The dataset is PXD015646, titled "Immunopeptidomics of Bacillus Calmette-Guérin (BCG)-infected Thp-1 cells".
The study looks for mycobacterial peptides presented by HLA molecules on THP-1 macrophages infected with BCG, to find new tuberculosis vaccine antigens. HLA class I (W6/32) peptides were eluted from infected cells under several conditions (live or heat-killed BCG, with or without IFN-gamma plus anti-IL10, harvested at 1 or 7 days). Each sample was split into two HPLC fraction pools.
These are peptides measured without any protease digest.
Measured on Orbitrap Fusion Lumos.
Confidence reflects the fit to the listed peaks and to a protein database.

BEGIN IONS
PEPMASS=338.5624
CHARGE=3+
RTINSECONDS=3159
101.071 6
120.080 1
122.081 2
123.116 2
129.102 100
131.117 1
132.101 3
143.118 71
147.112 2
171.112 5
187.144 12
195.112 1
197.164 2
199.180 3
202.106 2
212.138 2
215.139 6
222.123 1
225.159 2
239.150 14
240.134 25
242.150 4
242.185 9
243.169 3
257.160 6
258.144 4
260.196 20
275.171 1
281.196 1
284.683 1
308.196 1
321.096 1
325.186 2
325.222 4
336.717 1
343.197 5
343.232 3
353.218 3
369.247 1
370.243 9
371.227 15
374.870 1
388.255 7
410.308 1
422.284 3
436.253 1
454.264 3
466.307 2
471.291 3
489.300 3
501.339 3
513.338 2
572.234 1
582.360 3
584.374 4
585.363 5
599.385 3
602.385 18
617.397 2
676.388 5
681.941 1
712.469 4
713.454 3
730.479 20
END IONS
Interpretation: GLLKTLQKL
Match confidence: 99%
Modifications: none
Chemical formula: C47H88N12O12
Calculated monoisotopic mass: 1012.6645 Da
Precursor error: +0.9 ppm
Matched intensity: 56%
Bonds covered: 7 of 8
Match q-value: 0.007
Protein match: Chloride intracellular channel protein 4 (CLIC4, Q9Y696)
Neutral mass: 1012.665 Da
Order not fixed by the main ion series: G1-L2
Annotated peaks: 101.071 [imm(Q)] | 132.101 [y1] | 143.118 [a2] | 171.112 [b2] | 187.144 [int TL-CO] | 215.139 [int TL] | 242.150 [int LQ] | 242.185 [y2-H2O] | 243.169 [y2-NH3] | 257.160 [int QK] | 260.196 [y2] | 325.186 [int TLQ-H2O] | 325.222 [int LKT-H2O] | 343.197 [int TLQ] | 343.232 [int LKT] | 370.243 [y3-H2O] | 371.227 [y3-NH3] | 388.255 [y3] | 422.284 [y7++] | 471.291 [int KTLQ] | 501.339 [y4] | 513.338 [b5] | 584.374 [y5-H2O] | 585.363 [y5-NH3] | 602.385 [y5] | 712.469 [y6-H2O] | 713.454 [y6-NH3] | 730.479 [y6]